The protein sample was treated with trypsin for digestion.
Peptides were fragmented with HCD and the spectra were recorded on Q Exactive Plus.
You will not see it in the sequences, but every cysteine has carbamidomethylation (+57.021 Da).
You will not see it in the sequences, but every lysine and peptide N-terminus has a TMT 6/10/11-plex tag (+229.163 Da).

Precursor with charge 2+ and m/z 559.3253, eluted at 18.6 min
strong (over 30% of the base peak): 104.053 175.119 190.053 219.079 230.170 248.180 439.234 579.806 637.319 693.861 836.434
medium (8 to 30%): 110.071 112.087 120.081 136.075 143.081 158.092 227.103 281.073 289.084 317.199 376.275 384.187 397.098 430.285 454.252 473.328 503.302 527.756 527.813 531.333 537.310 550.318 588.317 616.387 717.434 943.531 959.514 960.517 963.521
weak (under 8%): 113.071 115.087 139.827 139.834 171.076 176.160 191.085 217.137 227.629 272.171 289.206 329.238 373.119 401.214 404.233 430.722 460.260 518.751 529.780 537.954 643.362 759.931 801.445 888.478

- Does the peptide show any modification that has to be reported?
  None to report.

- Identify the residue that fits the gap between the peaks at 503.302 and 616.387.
  gap=113.085; residue=leucine or isoleucine (L/I); residue mass=113.084

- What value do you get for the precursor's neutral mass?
  The expression (m/z − 1.00728) × 2 evaluates to 1116.636 Da.

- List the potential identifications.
  1) SSVLTPER: 98%

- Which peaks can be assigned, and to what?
  y1 175.119
y3 401.214
y7 801.445
b1 317.199
b2 404.233
b3 503.302
b4 616.387
b5 717.434
b7 943.531
y1-NH3 158.092
y3-NH3 384.187
a1 289.206
prec-H2O^2 550.318
R-NH3 immonium 112.087
cleaved tag 230.170